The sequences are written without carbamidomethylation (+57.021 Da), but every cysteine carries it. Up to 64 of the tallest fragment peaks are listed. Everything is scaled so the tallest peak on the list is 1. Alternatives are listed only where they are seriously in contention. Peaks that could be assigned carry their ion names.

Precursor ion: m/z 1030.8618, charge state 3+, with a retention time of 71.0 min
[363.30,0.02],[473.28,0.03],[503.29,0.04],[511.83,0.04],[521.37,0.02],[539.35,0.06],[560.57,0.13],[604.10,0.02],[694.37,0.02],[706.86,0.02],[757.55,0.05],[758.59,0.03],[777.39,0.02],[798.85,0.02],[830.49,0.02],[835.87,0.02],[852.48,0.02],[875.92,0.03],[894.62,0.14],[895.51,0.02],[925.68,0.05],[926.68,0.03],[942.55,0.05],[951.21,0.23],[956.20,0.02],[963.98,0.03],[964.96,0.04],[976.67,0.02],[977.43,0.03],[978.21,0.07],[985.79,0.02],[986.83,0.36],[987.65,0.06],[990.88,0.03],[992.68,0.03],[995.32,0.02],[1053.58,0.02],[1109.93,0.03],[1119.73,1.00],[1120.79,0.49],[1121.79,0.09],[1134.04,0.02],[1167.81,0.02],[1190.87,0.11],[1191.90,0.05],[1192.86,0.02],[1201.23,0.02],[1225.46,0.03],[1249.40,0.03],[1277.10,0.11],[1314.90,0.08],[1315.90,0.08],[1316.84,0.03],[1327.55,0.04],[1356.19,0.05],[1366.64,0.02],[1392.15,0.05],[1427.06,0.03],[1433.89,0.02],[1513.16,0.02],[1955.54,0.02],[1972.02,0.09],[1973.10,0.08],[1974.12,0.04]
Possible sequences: not identified

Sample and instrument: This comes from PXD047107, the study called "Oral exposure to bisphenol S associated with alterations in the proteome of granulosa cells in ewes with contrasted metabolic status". Sampled organism(s): Ovis aries. The study examines how chronic oral bisphenol S exposure (0 or 50 µg/kg/day) affects the granulosa cell proteome of ewes on restricted or well-fed diets, in a 2x2 design with 4 pooled biological replicates per group. Sample details: strain: Ile-de-France; material: granulosa cells from preovulatory follicles; fraction: gel band 1. Proteolysis: trypsin. Acquisition instrument: LTQ Orbitrap Velos. Fragment tolerance: 0.5 m/z.